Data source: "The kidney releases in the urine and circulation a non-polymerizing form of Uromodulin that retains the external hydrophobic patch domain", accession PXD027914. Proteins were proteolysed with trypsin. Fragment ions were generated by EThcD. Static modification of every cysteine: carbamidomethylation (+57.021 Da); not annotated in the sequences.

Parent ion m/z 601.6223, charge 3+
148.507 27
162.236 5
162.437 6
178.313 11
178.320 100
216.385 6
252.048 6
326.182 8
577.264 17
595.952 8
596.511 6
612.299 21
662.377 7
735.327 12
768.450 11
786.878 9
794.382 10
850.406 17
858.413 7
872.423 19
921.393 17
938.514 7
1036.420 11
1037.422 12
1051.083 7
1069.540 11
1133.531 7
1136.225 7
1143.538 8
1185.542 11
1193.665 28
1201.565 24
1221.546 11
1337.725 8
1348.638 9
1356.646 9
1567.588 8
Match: SQSQSAEDADLAKAEPR
Probability correct: 90%
Mods: none; Elemental formula: C72H119N23O31; Theoretical neutral mass: 1801.8442 Da; Error: +0.5 ppm; Share of listed intensity explained: 27%; Bonds covered: 7 of 16; Order not fixed by the main ion series: S3-Q4, S5-E7, D8-A9, L11-K13, A14-R17
Interpreted peaks:
148.507 27 ?
162.236 5 ?
162.437 6 ?
178.313 11 ?
178.320 100 ?
216.385 6 ?
252.048 6 ?
326.182 8 ?
577.264 17 ?
595.952 8 precursor-NH3^3
596.511 6 ?
612.299 21 ?
662.377 7 ?
735.327 12 c(7)
768.450 11 z(7)
786.878 9 ?
794.382 10 y(15)^2
850.406 17 z(16)^2
858.413 7 y(16)^2
872.423 19 ?
921.393 17 c(9)
938.514 7 ?
1036.420 11 c(10)
1037.422 12 c(10) isotope
1051.083 7 ?
1069.540 11 z(10)
1133.531 7 ?
1136.225 7 ?
1143.538 8 ?
1185.542 11 ?
1193.665 28 ?
1201.565 24 ?
1221.546 11 ?
1337.725 8 ?
1348.638 9 c(13)
1356.646 9 z(13)
1567.588 8 ?